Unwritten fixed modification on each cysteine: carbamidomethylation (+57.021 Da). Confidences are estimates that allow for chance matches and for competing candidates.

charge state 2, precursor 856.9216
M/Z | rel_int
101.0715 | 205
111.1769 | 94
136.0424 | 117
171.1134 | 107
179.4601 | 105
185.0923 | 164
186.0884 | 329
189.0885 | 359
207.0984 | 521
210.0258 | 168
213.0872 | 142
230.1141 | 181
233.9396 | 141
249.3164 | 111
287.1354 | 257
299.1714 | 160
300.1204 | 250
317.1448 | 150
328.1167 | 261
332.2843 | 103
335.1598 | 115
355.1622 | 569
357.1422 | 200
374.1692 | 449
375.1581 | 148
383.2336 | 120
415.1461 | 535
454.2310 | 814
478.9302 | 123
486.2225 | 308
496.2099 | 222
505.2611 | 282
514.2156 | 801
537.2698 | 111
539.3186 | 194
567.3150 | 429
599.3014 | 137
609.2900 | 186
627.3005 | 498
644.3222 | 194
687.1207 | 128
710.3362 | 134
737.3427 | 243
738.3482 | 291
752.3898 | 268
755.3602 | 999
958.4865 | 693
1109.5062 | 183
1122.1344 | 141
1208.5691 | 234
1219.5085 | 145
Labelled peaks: 101.0715 = Imm-Q; 171.1134 = internal IG; 185.0923 = b2; 186.0884 = internal GQ; 189.0885 = y2-H2O; 207.0984 = y2; 213.0872 = internal PD; 230.1141 = internal QT; 287.1354 = internal GQT; 299.1714 = internal IGQ; 300.1204 = b3; 317.1448 = y3-H2O; 328.1167 = internal PDD; 335.1598 = y3; 355.1622 = internal QPE; 374.1692 = y4-H2O; 415.1461 = b4; 454.2310 = internal PEQV; 486.2225 = a5; 496.2099 = b5-H2O; 505.2611 = y5; 514.2156 = b5; 567.3150 = internal PEQVI; 599.3014 = a6; 609.2900 = b6-H2O; 627.3005 = b6; 737.3427 = b7-H2O; 755.3602 = b7; 958.4865 = y9; 1109.5062 = b10; 1208.5691 = b11
Plausible peptides: {"SPDDVLQPEQVIGQTS": "99%"}
PTMs: none
Theoretical neutral mass: 1711.8265 Da
Mass error: +1.3 ppm
Cleavages seen: 10 of 15
Observed mass: 1711.829 Da
Specificity: one end was not made by the enzyme

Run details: Organism: Marchantia polymorpha. The digestion used trypsin. How were the spectra acquired? On Q Exactive, using HCD.